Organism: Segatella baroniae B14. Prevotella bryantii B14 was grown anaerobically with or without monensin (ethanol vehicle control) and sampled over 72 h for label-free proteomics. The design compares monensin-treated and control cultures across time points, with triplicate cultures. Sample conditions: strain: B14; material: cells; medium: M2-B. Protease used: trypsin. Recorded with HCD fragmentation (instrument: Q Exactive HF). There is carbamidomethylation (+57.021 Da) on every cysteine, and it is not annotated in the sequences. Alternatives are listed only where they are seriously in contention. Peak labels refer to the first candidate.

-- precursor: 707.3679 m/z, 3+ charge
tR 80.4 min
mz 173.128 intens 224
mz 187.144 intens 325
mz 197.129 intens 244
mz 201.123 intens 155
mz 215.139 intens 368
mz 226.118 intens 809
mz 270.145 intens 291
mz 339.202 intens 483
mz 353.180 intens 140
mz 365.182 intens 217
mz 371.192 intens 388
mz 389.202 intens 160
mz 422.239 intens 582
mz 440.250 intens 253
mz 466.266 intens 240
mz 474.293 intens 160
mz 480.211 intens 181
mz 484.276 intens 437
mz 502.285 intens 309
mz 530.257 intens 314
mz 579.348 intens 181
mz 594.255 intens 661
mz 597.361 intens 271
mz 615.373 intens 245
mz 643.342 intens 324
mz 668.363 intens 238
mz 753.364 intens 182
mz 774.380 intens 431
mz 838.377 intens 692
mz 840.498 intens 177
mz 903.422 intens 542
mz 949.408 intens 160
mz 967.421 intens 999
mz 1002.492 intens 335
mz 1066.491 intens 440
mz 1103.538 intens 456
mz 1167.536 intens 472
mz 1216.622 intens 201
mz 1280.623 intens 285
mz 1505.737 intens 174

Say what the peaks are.
  187.144 a2
  197.129 b2-H2O
  201.123 y2-NH3
  215.139 b2
  226.118 internal PQ
  339.202 internal IPQ
  365.182 y3
  371.192 b4-H2O
  389.202 b4
  440.250 internal PQLT
  474.293 a5
  480.211 y4
  484.276 b5-H2O
  502.285 b5
  530.257 y5-CH4SO
  594.255 y5
  597.361 b6-H2O
  615.373 b6
  643.342 y6-CH4SO
  668.363 internal PQLTVE
  753.364 y13^2+
  774.380 y7-CH4SO
  838.377 y7
  903.422 y8-CH4SO
  949.408 y8-H2O
  967.421 y8
  1002.492 y9-CH4SO
  1066.491 y9
  1103.538 y10-CH4SO
  1167.536 y10
  1216.622 y11-CH4SO
  1280.623 y11
  1505.737 y13

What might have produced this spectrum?
LTSSIIPQLTVEMINDM[Oxidation]AK (very high)